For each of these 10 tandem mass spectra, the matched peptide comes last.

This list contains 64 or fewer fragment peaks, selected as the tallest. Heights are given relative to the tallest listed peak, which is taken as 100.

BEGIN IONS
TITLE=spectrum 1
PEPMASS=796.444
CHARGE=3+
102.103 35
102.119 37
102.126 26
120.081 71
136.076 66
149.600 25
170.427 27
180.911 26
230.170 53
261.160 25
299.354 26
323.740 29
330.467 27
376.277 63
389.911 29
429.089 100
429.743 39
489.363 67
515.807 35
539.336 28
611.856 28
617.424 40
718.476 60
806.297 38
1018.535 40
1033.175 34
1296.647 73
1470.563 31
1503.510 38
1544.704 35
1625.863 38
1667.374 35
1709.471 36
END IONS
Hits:
* (+229.16)-IDVSSTEGYDLFITQLK(+229.16), 90%
Modified residues: a TMT 6/10/11-plex tag on the N-terminus and a TMT 6/10/11-plex tag on K17
Elemental formula: C103[13C]8H177N21[15N]2O34
Precursor neutral mass: 2386.310 Da
Annotated peaks: immonium F (120.081) | y_2 (489.363) | immonium Y (136.076) | y_1 (376.277) | y_4 (718.476) | whole tag (230.170) | y_3 (617.424) | b_8 (1018.535)

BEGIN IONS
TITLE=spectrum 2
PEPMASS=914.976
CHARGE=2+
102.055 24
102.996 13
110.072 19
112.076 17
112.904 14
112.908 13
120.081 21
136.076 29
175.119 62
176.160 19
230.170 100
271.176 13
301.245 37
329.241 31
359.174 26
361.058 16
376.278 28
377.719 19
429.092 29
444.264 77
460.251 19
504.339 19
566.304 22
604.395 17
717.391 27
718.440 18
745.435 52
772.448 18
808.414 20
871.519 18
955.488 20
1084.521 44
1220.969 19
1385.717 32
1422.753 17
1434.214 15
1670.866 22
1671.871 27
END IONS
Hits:
* (+229.16)-VDYSGGFEPFNVLR, 90%
Modified residues: a TMT 6/10/11-plex tag on the N-terminus
Elemental formula: C82[13C]4H126N19[15N]O24
Precursor neutral mass: 1827.937 Da
Annotated peaks: whole tag (230.170) | b_2 (444.264) | y_1 (175.119) | y_6 (745.435) | b_8 (1084.521) | a_1 (301.245) | y_12 (1385.717) | b_1 (329.241) | immonium Y (136.076) | internal PFN (359.174) | immonium E (102.055) | immonium F (120.081) | b_6 (808.414) | b_7 (955.488) | y_2-17 (271.176)

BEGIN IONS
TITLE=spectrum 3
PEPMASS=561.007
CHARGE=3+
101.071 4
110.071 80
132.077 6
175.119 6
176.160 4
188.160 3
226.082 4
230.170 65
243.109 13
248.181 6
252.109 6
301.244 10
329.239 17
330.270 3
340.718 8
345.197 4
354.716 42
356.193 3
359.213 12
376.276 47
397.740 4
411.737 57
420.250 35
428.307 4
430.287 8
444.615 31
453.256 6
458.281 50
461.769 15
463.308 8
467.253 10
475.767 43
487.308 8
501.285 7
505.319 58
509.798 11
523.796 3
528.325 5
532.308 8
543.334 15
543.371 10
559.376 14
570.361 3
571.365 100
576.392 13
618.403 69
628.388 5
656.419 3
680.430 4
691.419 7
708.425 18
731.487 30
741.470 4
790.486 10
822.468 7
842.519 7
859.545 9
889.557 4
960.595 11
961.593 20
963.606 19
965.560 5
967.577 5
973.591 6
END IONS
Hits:
* (+229.16)-EVIHNQLLEK(+229.16), 99%
Modified residues: a TMT 6/10/11-plex tag on the N-terminus and a TMT 6/10/11-plex tag on K10
Elemental formula: C70[13C]8H131N17[15N]2O21
Precursor neutral mass: 1679.999 Da
Annotated peaks: b_3 (571.365) | immonium H (110.071) | y_3 (618.403) | whole tag (230.170) | y_2 (505.319) | b_5^2 (411.737) | b_2 (458.281) | y_1 (376.276) | b_6^2 (475.767) | b_4^2 (354.716) | y_4 (731.487) | b_4 (708.425) | internal NQ (243.109) | b_1 (359.213) | a_3 (543.371) | b_6-17^2 (467.253) | y_5 (859.545) | y_2-18 (487.308) | a_2 (430.287) | b_7^2 (532.308) | y_5-17 (842.519) | b_5 (822.468) | internal HN (252.109) | y_6 (973.591) | a_4 (680.430) | immonium Q (101.071) | b_7-17^2 (523.796) | internal NQL (356.193)

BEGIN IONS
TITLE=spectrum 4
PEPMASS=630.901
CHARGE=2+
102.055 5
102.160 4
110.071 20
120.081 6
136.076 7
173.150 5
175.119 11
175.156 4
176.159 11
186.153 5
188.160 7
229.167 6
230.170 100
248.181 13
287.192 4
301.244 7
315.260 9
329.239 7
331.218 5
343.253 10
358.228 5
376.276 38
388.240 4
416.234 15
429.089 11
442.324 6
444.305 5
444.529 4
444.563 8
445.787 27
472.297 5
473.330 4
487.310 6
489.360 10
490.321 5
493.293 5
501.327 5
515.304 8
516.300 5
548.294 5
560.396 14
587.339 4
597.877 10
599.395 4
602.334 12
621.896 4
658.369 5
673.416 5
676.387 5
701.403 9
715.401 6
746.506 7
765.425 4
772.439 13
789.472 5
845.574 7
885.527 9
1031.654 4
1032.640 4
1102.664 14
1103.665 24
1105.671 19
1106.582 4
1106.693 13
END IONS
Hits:
* (+229.16)-GEVSVALK(+229.16), 99%
Modified residues: a TMT 6/10/11-plex tag on the N-terminus and a TMT 6/10/11-plex tag on K8
Elemental formula: C51[13C]8H103N11[15N]2O16
Precursor neutral mass: 1259.787 Da
Annotated peaks: whole tag (230.170) | y_1 (376.276) | b_2 (416.234) | y_3 (560.396) | b_6 (772.439) | b_4 (602.334) | y_2 (489.360) | b_5 (701.403) | b_7 (885.527) | b_3 (515.304) | y_5 (746.506) | y_6 (845.574) | a_3 (487.310) | immonium E (102.055) | b_1 (287.192) | a_2 (388.240) | precursor-18^2 (621.896)

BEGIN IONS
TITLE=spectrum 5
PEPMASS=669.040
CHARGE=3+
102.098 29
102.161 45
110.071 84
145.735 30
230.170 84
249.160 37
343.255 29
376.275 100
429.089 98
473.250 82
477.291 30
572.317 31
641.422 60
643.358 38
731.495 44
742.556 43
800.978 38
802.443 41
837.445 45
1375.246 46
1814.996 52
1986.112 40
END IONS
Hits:
* (+229.16)-LLANLADDLGHAVPNSR, 90%
Modified residues: a TMT 6/10/11-plex tag on the N-terminus
Elemental formula: C84[13C]4H146N25[15N]O27
Precursor neutral mass: 2004.098 Da
Annotated peaks: whole tag (230.170) | immonium H (110.071) | y_4 (473.250) | b_4 (641.422) | y_8 (837.445) | y_6 (643.358) | y_5 (572.317) | b_1 (343.255)

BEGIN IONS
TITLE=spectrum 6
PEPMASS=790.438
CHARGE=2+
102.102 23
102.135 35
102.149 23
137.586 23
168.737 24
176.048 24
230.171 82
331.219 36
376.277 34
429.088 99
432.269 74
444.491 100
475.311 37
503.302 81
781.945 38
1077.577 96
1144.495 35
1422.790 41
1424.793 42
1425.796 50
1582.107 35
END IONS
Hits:
* (+229.16)-TTAPGGSASSGTK(+229.16), 90%
Modified residues: a TMT 6/10/11-plex tag on the N-terminus and a TMT 6/10/11-plex tag on K13
Elemental formula: C60[13C]8H116N16[15N]2O24
Precursor neutral mass: 1578.861 Da
Annotated peaks: y_10 (1077.577) | whole tag (230.171) | b_3 (503.302) | b_2 (432.269) | a_3 (475.311) | b_1 (331.219) | y_1 (376.277)

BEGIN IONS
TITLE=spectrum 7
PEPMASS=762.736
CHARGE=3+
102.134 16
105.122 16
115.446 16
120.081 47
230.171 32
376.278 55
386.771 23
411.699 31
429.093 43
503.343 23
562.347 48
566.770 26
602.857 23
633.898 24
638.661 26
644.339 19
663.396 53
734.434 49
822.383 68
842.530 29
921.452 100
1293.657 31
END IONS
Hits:
* (+229.16)-EEYNGVIEEFLATGEK(+229.16), 90%
Modified residues: a TMT 6/10/11-plex tag on the N-terminus and a TMT 6/10/11-plex tag on K16
Elemental formula: C97[13C]8H162N20[15N]2O34
Precursor neutral mass: 2285.186 Da
Annotated peaks: b_6 (921.452) | b_5 (822.383) | y_1 (376.278) | y_4 (663.396) | y_5 (734.434) | y_3 (562.347) | immonium F (120.081) | whole tag (230.171)

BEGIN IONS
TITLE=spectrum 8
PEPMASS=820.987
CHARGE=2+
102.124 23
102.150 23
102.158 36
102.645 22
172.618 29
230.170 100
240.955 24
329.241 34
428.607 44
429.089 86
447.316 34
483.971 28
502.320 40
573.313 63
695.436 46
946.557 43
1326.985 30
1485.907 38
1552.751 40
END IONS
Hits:
* (+229.16)-VEDLFLTFAK(+229.16), 90%
Modified residues: a TMT 6/10/11-plex tag on the N-terminus and a TMT 6/10/11-plex tag on K10
Elemental formula: C73[13C]8H127N13[15N]2O20
Precursor neutral mass: 1639.959 Da
Annotated peaks: whole tag (230.170) | b_3 (573.313) | y_4 (695.436) | b_6 (946.557) | y_2 (447.316) | b_1 (329.241)

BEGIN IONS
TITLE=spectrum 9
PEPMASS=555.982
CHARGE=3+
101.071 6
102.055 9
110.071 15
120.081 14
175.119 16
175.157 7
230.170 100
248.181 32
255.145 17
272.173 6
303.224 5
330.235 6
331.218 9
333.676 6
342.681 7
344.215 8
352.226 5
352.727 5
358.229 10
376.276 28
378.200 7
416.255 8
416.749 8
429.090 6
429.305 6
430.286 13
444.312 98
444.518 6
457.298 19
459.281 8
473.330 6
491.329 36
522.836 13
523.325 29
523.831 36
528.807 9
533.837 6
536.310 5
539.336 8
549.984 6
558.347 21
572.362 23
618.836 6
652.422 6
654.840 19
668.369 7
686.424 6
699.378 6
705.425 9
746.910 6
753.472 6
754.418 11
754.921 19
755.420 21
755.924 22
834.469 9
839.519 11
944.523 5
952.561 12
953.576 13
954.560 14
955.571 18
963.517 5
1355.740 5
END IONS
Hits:
* (+229.16)-TVQFEENGRK(+229.16), 99%
Modified residues: a TMT 6/10/11-plex tag on the N-terminus and a TMT 6/10/11-plex tag on K10
Elemental formula: C67[13C]8H122N18[15N]2O22
Precursor neutral mass: 1664.924 Da
Annotated peaks: whole tag (230.170) | y_1 (376.276) | y_3-17 (572.362) | b_3 (558.347) | immonium F (120.081) | b_2 (430.286) | b_1 (331.218) | immonium E (102.055) | b_4 (705.425) | b_5 (834.469) | y_5^2 (416.749) | y_9^2 (668.369) | y_8^2 (618.836) | precursor-18^3 (549.984) | y_4-17 (686.424) | immonium Q (101.071) | b_6 (963.517) | a_1 (303.224) | y_6-17 (944.523) | y_4^2 (352.226)

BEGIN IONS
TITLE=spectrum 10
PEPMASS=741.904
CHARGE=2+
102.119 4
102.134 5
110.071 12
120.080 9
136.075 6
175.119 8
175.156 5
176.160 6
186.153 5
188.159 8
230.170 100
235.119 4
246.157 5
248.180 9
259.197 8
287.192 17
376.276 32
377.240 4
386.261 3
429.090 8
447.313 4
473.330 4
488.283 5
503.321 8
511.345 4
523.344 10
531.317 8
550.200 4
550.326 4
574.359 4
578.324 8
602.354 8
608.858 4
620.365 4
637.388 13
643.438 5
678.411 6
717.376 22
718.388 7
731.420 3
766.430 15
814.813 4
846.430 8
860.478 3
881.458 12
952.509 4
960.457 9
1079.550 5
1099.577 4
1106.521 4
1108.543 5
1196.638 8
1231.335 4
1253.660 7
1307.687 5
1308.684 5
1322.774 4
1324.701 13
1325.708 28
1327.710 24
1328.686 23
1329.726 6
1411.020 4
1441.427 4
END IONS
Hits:
* (+229.16)-GPFADENFK(+229.16), 99%
Modified residues: a TMT 6/10/11-plex tag on the N-terminus and a TMT 6/10/11-plex tag on K9
Elemental formula: C63[13C]8H105N13[15N]2O19
Precursor neutral mass: 1481.793 Da
Annotated peaks: whole tag (230.170) | y_1 (376.276) | b_5 (717.376) | b_1 (287.192) | y_4 (766.430) | y_3 (637.388) | y_5 (881.458) | y_2 (523.344) | b_7 (960.457) | immonium F (120.080) | b_4 (602.354) | b_3 (531.317) | b_6 (846.430) | y_8 (1196.638) | a_3 (503.321) | a_1 (259.197) | y_7 (1099.577) | y_6 (952.509) | a_4 (574.359) | y_3-17 (620.365)

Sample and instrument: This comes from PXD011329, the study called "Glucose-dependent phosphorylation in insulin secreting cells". Origin (species): Rattus norvegicus. The study asks how glucose stimulation changes protein phosphorylation and kinase activity over time in insulin-secreting rat beta-cells. INS-1E cells were exposed to high glucose (16.7 mM) or kept at low glucose (2.5 mM) for 5, 30 and 60 min. Samples were TMT10plex-multiplexed, so each run holds several conditions, and both phospho-enriched and non-enriched fractions were analysed. Proteins were cut into peptides with trypsin. Note that the instrument was LTQ Orbitrap Elite.